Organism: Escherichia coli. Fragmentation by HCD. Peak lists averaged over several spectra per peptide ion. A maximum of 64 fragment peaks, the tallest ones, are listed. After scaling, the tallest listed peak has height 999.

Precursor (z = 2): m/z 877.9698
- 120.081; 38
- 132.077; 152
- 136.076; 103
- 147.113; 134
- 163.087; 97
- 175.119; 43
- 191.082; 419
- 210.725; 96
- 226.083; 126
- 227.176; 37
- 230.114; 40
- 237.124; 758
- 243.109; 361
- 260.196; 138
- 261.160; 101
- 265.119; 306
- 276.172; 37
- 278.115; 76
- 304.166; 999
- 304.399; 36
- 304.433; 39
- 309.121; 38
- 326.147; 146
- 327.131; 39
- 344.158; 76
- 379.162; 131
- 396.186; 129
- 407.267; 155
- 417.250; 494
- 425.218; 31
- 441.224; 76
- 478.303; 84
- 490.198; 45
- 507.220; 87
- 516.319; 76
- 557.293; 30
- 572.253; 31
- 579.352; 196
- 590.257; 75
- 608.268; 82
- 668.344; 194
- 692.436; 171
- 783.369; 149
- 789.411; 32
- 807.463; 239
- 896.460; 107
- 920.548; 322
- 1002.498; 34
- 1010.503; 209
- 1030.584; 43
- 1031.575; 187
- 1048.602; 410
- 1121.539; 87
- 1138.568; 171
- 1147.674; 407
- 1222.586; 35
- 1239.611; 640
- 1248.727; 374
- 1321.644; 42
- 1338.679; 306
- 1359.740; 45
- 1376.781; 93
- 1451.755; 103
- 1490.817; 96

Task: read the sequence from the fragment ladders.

With m/z 877.9698 and charge 2+, the precursor has a neutral mass of 1753.925 Da.

The y series is read from the C-terminus and starts from water plus a proton (19.018):
y1 147.113: +128.095 = K
y2 260.196: +113.083 = L/I
y3 407.267: +147.071 = F
y4 478.303: +71.036 = A
y5 579.352: +101.049 = T
y6 692.436: +113.084 = L/I
y7 807.463: +115.027 = D
y8 920.548: +113.085 = L/I
y9 1048.602: +128.054 = Q
y10 1147.674: +99.072 = V
y11 1248.727: +101.053 = T
y12 1376.781: +128.054 = Q
y13 1490.817: +114.036 = N
Going from the last y ion to the whole peptide (MH+): 264.12 = a gap that fits T + Y (order open)

b series (read from the N-terminus; start 1.007, a proton):
b2 265.119: +264.112 = a gap that fits T + Y (order open)
b3 379.162: +114.043 = N
b4 507.220: +128.058 = Q
b5 608.268: +101.048 = T

Putting the steps together: (264.112 Da)NQTVQLDLTAFLK. This is not a full sequence. L stands for leucine or isoleucine, which have the same mass.

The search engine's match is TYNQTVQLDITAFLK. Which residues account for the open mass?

TY accounts for the 264.112 gap (calc. 264.111).
Peptide mass: 1753.925 Da (calculated).

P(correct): 99%
Annotated peaks:
a2 237.124
y9 1048.602
y10 1147.674
y11 1248.727
NQ internal 243.109
y8 920.548
b2 265.119
y7 807.463
y5 579.352
y9-NH3 1031.575
y6 692.436
y3 407.267
NQT-H2O internal 326.147
y2 260.196
y1 147.113
b3 379.162
immonium Y 136.076
FL internal 261.160
y13 1490.817
y12 1376.781
b4 507.220
y4 478.303
b5 608.268
YN internal 278.115
NQT internal 344.158
b5-H2O 590.257
b4-NH3 490.198
QT internal 230.114
immonium F 120.081